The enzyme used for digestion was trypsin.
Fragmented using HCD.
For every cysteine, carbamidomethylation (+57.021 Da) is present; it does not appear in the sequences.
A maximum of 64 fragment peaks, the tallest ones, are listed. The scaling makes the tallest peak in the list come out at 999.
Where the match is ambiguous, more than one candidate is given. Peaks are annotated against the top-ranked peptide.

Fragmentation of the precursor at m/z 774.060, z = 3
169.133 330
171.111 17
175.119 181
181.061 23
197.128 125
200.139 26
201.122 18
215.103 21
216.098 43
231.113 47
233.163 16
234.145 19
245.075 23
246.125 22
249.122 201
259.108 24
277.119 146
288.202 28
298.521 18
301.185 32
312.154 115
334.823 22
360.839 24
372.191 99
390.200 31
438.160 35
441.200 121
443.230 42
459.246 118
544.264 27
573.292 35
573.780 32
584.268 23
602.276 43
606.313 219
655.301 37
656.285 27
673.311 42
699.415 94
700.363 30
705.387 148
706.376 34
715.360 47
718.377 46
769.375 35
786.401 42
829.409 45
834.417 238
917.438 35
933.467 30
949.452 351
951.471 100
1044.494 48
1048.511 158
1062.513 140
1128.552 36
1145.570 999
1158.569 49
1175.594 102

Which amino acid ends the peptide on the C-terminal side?
The residue is arginine (R).

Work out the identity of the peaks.
175.12: y1; 459.25: y3; 606.31: y4; 705.39: y5; 834.42: y6; 949.45: y7; 1048.51: y8; 1145.57: y9; 573.29: y9^2; 277.12: b2; 390.20: b3; 718.38: b6; 1062.51: b9; 1175.59: b10; 1128.55: y9-NH3; 259.11: b2-H2O; 372.19: b3-H2O; 443.23: b4-H2O; 700.36: b6-H2O; 829.41: b7-H2O; 917.44: b8-NH3; 1044.49: b9-H2O; 1158.57: b10-NH3; 249.12: a2; 169.13: int. PV-CO; 197.13: int. PV; 200.14: int. AK; 215.10: int. VD; 216.10: int. SQ; 245.08: int. DE; 312.15: int. PVD; 441.20: int. PVDE

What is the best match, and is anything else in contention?
EFLAKEESQIPVDEVFFHR
Certainty: 99%
Close rivals: none